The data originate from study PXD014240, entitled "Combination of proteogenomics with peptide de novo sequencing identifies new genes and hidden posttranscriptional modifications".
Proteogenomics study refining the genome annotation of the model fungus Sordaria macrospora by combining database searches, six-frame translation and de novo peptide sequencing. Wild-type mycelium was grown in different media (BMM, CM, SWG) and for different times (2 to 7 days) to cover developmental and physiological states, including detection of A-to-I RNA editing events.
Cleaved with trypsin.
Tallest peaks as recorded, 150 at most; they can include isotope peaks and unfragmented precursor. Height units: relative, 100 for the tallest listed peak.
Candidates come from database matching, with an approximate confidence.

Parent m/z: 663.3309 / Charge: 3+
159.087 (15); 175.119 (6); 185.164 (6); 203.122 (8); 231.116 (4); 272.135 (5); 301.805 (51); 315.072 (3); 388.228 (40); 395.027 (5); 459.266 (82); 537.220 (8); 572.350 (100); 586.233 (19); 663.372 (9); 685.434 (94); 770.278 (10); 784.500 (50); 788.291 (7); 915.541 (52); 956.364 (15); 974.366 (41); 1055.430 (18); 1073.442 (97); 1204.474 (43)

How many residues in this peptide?
A total of 17 residues.

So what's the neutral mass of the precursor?
A neutral mass of 1986.971 Da follows from (m/z − 1.00728) × 3.

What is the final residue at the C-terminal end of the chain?
Arginine, symbol R.

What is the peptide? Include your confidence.
1) DPTEEESWVMVLLAVNR, 99%

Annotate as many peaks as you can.
175.119 is y1 | 203.122 is int(VM-CO) | 231.116 is int(VM) | 272.135 is y2-NH3 | 388.228 is y3 | 459.266 is y4 | 572.350 is y5 | 586.233 is int(PTEEE) | 685.434 is y6 | 770.278 is b7-H2O | 784.500 is y7 | 788.291 is b7 | 915.541 is y8 | 956.364 is b8-H2O | 974.366 is b8 | 1055.430 is b9-H2O | 1073.442 is b9 | 1204.474 is b10